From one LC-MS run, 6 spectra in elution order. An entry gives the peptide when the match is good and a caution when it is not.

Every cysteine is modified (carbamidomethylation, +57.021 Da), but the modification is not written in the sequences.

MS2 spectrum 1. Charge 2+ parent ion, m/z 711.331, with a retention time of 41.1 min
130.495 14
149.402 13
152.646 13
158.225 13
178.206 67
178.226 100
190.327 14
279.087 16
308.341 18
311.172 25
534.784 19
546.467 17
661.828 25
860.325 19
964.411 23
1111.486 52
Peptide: NPVFDDEEK(gg)SK
ID confidence: weak, 45%
Alternative assignments: NPVFDDEEKSK(gg) (very weak, 10%)
Same sequence; the site is what is uncertain.
Ions assigned (first sequence): 311.17 = b3, 964.41 = y7, 1111.49 = y8

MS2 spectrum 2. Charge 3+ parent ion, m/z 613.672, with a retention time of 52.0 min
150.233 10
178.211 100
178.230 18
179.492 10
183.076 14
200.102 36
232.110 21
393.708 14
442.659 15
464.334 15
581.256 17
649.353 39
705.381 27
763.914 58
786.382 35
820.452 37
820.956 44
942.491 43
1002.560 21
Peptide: AQITQK(gg)IGVHAFQQR
ID confidence: strong, 90%
Formula: C80H131N27O23; Matched intensity: 50%
Ions assigned: 183.08 = b2-17, 200.10 = b2, 393.71 = y6^2, 649.35 = y5, 763.91 = y12^2, 820.45 = y13^2, 820.96 = y13^2 M+1, 942.49 = y8

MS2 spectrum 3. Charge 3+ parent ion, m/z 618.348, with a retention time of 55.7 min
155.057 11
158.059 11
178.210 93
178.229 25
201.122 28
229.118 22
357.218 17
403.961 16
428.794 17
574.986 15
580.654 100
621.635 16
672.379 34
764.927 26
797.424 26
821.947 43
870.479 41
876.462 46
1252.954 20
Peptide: LPNLGKHEK(gg)FSEVLK
ID confidence: weak, 40%
Alternative assignments: LPNLGK(gg)HEKFSEVLK (very weak, 25%); LPNLGKHEKFSEVLK(gg) (very weak, 25%)
Same sequence; the site is what is uncertain.
Ions assigned (first sequence): 580.65 = y14^3, 764.93 = y12^2, 797.42 = b13^2, 821.95 = y13^2, 870.48 = y14^2

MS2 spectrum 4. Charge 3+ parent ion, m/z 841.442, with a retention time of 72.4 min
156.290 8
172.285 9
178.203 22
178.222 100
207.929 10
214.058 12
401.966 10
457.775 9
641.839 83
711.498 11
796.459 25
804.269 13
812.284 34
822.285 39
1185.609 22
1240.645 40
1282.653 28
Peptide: FLEHK(gg)GPVFAPPYEPLPENVK
ID confidence: weak, 60%
Ions assigned: 641.84 = y11^2, 796.46 = y7, 1185.61 = y10, 1240.65 = b10, 1282.65 = y11

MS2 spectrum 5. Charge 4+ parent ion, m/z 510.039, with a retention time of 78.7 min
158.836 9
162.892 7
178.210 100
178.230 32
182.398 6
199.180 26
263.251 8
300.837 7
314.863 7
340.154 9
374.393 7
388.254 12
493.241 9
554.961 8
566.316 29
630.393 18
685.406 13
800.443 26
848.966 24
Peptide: LLNPDDLREEIVK(gg)AGLK
ID confidence: strong, 90%
Formula: C89H153N25O29; Matched intensity: 41%
Ions assigned: 199.18 = a2, 388.25 = y4, 566.32 = y14^3, 630.39 = y5, 685.41 = y11^2, 800.44 = y13^2, 848.97 = y14^2

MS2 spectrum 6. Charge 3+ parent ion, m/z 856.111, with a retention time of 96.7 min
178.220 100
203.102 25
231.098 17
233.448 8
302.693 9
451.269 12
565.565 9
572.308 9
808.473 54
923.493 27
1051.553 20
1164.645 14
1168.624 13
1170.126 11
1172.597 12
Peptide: TEPITK(gg)DLDFQLQDPFLLYR
ID confidence: strong, 90%
Formula: C118H180N28O36; Matched intensity: 56%
Ions assigned: 203.10 = a2, 231.10 = b2, 451.27 = y3, 572.31 = internal ITK(gg)D, 808.47 = y6, 923.49 = y7, 1051.55 = y8, 1164.65 = y9, 1168.62 = y18^2

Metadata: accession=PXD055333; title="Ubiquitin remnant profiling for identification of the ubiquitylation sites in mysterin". The biological material was derived from Homo sapiens. Proteins were subjected to digestion with trypsin. Precursors were fragmented using HCD; instrument: Orbitrap Fusion Lumos.